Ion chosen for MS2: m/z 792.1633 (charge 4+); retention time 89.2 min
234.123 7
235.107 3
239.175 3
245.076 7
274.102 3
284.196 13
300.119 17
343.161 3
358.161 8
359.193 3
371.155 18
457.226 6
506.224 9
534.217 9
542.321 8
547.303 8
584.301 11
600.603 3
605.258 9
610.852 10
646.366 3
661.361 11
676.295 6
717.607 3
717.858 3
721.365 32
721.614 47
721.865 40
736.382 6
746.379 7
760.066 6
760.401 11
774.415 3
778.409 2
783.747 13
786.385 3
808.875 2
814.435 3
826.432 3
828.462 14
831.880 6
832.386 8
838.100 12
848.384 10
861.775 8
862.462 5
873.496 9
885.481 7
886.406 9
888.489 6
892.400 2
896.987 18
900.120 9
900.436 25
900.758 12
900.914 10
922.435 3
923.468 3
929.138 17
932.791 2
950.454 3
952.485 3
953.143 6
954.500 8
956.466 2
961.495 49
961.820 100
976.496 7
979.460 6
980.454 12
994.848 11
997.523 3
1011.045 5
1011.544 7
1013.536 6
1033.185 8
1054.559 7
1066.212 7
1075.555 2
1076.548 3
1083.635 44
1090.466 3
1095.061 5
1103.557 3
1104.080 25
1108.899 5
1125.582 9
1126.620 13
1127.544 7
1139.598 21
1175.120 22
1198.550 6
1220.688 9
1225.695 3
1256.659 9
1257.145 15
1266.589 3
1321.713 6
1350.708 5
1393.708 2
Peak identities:
547.30  y5
646.37  y6
873.50  y8
1083.64  y10
542.32  y10^2+
1220.69  y11
610.85  y11^2+
828.46  y16^2+
896.99  y17^2+
954.50  y18^2+
1011.05  y19^2+
1075.56  y20^2+
1104.08  y21^2+
736.38  y21^3+
1139.60  y22^2+
760.07  y22^3+
1175.12  y23^2+
783.75  y23^3+
1256.66  y24^2+
838.10  y24^3+
861.78  y25^3+
900.12  y26^3+
929.14  y27^3+
961.50  y28^3+
721.37  y28^4+
284.20  b3
888.49  y17-NH3^2+
1095.06  y21-H2O^2+
1127.54  b12-H2O
274.10  int SDA
300.12  int PSD
358.16  int ELD
371.16  int PSDA
534.22  int PSDAY
605.26  int PSDAYA
721.61  y28^4+ isotope
721.87  y28^4+ 2nd isotope
760.40  y22^3+ isotope
1011.54  y19^2+ isotope
ID: ALVPSDAYAAGELDHGAGHLHPLNLVIGMAR
Confidence: 0.99
Mods: none; Molecular formula: C140H221N41O41S; Calculated monoisotopic mass: 3164.6189 Da; Error: +1.6 ppm; Matched intensity: 55%; Backbone bonds with an ion: 18 of 30; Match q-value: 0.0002; From protein: Gamma-glutamylputrescine oxidase (Pden_1398, A1B1V5); Residues: 170-200; Protein's organism: Paracoccus denitrificans; Precursor neutral mass: 3164.624 Da; Order taken from the database: A1-V3, G16-L20, P22-L23, N24-L25, I27-R31

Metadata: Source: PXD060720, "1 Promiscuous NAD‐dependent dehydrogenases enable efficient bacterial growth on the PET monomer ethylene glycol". The biological material was derived from Paracoccus denitrificans SD1. Experimental condition: material: cells. The protease here was trypsin. Setup: Orbitrap Exploris 480, HCD.